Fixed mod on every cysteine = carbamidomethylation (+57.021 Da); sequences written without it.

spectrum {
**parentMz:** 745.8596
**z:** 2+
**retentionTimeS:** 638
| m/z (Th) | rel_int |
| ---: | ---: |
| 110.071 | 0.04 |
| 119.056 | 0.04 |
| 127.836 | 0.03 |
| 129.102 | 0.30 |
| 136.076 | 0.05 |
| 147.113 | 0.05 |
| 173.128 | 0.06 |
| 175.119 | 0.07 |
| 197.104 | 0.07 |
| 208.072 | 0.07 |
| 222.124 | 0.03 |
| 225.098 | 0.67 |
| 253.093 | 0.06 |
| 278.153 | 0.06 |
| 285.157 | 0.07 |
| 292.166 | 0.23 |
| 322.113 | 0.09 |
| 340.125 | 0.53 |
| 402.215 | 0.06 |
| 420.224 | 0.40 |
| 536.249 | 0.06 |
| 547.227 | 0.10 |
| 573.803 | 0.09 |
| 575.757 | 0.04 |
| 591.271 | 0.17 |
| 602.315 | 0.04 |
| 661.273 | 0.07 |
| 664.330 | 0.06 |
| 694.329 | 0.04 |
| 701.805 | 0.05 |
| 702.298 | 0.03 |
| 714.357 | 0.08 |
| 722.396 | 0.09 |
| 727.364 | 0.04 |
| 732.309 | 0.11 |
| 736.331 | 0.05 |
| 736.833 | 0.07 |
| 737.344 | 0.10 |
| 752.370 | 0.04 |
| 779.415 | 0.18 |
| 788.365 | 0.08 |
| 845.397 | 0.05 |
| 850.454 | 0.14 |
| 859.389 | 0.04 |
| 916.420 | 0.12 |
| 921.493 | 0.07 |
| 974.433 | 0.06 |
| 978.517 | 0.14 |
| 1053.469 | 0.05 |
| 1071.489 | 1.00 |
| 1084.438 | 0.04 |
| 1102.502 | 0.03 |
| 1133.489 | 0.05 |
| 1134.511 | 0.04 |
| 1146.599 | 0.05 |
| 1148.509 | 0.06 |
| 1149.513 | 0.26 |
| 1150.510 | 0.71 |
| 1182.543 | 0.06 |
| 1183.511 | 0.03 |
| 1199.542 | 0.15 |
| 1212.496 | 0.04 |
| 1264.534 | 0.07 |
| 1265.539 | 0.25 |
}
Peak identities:
136.08 immonium Y
175.12 y1
292.17 b2
402.22 b3-H2O
420.22 b3
536.25 y9++
547.23 y4
591.27 y10-H2O++
661.27 y5
664.33 y11++
732.31 y6
737.34 parent-NH3++
845.40 y7
974.43 y8
1053.47 y9-H2O
1071.49 y9
1199.54 y10
Putative peptide: YKQPEIANPCDR (high)
Elemental formula: C63H99N19O21S | Monoisotopic mass: 1489.6984 Da | Matched intensity: 35% | Cleavages seen: 9 of 11

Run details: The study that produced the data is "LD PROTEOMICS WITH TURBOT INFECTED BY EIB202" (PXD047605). The sample was taken from Scophthalmus maximus. The sample was digested using trypsin. The instrument was Q Exactive HF, and the fragmentation method was HCD.